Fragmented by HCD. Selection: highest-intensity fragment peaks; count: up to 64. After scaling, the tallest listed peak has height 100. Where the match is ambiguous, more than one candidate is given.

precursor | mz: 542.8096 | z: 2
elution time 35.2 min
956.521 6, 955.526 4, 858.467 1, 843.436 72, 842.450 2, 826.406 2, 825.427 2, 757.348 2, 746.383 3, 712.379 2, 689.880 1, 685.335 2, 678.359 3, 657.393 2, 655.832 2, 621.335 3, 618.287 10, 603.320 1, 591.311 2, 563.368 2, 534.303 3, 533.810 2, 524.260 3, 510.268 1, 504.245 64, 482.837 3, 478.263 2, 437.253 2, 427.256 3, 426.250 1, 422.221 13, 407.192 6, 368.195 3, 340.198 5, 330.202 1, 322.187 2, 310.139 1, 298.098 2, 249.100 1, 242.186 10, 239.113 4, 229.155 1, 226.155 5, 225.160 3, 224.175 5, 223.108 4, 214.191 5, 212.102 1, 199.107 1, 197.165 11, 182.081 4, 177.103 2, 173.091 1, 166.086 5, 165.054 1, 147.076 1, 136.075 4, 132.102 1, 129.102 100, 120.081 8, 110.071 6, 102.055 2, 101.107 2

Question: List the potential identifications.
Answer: KIPKNPPSGF
Probability correct: 99%

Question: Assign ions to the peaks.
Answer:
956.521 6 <y9>, 955.526 4 <unknown>, 858.467 1 <unknown>, 843.436 72 <y8>, 842.450 2 <unknown>, 826.406 2 <y8-NH3>, 825.427 2 <y8-H2O>, 757.348 2 <unknown>, 746.383 3 <y7>, 712.379 2 <unknown>, 689.880 1 <unknown>, 685.335 2 <unknown>, 678.359 3 <unknown>, 657.393 2 <unknown>, 655.832 2 <unknown>, 621.335 3 <int. PKNPPS>, 618.287 10 <y6>, 603.320 1 <unknown>, 591.311 2 <unknown>, 563.368 2 <b5-H2O>, 534.303 3 <precursor-NH3++>, 533.810 2 <precursor-H2O++>, 524.260 3 <unknown>, 510.268 1 <unknown>, 504.245 64 <y5>, 482.837 3 <unknown>, 478.263 2 <unknown>, 437.253 2 <int. PKNP>, 427.256 3 <unknown>, 426.250 1 <unknown>, 422.221 13 <y8++>, 407.192 6 <y4>, 368.195 3 <unknown>, 340.198 5 <int. PKN>, 330.202 1 <unknown>, 322.187 2 <unknown>, 310.139 1 <y3>, 298.098 2 <unknown>, 249.100 1 <unknown>, 242.186 10 <b2>, 239.113 4 <unknown>, 229.155 1 <unknown>, 226.155 5 <int. PK>, 225.160 3 <b2-NH3>, 224.175 5 <b2-H2O>, 223.108 4 <y2>, 214.191 5 <a2>, 212.102 1 <int. NP>, 199.107 1 <unknown>, 197.165 11 <unknown>, 182.081 4 <unknown>, 177.103 2 <unknown>, 173.091 1 <unknown>, 166.086 5 <y1>, 165.054 1 <unknown>, 147.076 1 <unknown>, 136.075 4 <unknown>, 132.102 1 <unknown>, 129.102 100 <unknown>, 120.081 8 <imm(F)>, 110.071 6 <unknown>, 102.055 2 <unknown>, 101.107 2 <a1>

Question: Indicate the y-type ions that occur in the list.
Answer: y1, y2, y3, y4, y5, y6, y7, y8 and y9.

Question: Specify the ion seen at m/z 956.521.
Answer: The ion y9 accounts for m/z 956.521: the last 9 residues (IPKNPPSGF), charge 1+.